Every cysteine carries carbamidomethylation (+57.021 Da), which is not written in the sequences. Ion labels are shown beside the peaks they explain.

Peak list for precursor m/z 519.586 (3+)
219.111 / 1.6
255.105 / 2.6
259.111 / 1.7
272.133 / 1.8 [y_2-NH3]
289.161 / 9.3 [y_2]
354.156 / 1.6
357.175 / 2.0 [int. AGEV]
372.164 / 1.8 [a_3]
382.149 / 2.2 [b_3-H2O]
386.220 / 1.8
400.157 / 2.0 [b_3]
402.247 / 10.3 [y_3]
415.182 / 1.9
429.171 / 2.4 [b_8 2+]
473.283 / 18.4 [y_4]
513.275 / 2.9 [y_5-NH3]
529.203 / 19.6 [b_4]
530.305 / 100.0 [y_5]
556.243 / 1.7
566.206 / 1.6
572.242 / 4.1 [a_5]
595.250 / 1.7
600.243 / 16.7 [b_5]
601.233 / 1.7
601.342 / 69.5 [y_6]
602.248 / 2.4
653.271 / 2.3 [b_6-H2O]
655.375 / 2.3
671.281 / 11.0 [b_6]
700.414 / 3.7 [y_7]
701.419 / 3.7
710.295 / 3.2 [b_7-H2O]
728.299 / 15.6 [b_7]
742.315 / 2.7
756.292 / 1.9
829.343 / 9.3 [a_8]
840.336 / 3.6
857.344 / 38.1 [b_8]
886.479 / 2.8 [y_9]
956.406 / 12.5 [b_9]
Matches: {"DFHEAAGEVAGAINR": 0.99}
Mods: none
Molecular formula: C66H101N21O23
Calculated mass: 1555.7379 Da
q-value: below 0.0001
Stretches of unproven order: D1-H3, N14-R15

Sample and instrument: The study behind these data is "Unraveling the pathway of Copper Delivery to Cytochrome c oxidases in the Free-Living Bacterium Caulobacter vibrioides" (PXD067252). The sample comes from Caulobacter vibrioides NA1000. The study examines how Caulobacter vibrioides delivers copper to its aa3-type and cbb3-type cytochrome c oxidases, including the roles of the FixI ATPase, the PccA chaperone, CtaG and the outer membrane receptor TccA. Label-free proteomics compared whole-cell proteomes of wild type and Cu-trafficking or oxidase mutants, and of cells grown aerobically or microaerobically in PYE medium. The sample: strain: NA1000; material: whole cells. The proteins had been digested by trypsin. What were the spectra measured on? timsTOF Pro.